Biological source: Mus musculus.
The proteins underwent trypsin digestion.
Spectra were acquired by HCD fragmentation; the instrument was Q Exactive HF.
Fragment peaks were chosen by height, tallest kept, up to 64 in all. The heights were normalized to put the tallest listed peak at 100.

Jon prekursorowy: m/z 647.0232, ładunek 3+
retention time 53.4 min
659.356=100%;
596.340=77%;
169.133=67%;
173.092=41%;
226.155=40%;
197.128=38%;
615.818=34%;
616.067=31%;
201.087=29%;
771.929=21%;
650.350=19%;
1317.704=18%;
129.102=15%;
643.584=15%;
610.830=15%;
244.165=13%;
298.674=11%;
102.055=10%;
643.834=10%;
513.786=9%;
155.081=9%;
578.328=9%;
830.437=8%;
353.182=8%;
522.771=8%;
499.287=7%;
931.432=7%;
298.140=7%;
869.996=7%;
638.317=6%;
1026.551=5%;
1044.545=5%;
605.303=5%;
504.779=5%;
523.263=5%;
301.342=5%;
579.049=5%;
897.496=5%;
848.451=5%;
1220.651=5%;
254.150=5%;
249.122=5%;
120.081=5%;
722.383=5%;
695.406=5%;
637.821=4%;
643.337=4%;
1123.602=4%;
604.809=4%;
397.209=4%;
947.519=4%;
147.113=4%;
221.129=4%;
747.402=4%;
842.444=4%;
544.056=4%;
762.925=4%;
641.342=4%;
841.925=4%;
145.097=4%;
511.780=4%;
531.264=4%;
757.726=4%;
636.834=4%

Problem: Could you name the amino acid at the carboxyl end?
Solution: K = lysine.

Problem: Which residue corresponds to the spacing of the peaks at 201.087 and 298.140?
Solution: That is a gap of 97.053, so it matches proline (P) (residue mass 97.053).

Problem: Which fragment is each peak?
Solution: y1+ at 147.113, y2+ at 244.165, y5+ at 499.287, y6+ at 596.340, y6++ at 298.674, y7+ at 695.406, y9+ at 897.496, y10+ at 1026.551, y11+ at 1123.602, y12+ at 1220.651, y12++ at 610.830, y13+ at 1317.704, y13++ at 659.356, y15++ at 771.929, y17++ at 869.996, b2+ at 201.087, b3+ at 298.140, b4+ at 397.209, b17++ at 848.451, y1-H2O+ at 129.102, y2-H2O+ at 226.155, y6-H2O+ at 578.328, y13-H2O++ at 650.350, y15-H2O++ at 762.925, a2+ at 173.092, p-NH3+++ at 641.342, internal PG at 155.081, internal PV-CO at 169.133, internal PV at 197.128, internal PPGT at 353.182, Imm-E at 102.055

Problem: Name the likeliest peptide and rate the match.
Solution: AEPVPKPPPETTVPPGTPK
Confidence: almost certain

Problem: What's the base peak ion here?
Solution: m/z 659.356 is due to y13++, that is, the last 13 residues (PPPETTVPPGTPK), charge 2+.

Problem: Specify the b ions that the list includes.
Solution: b2, b3, b4 and b17.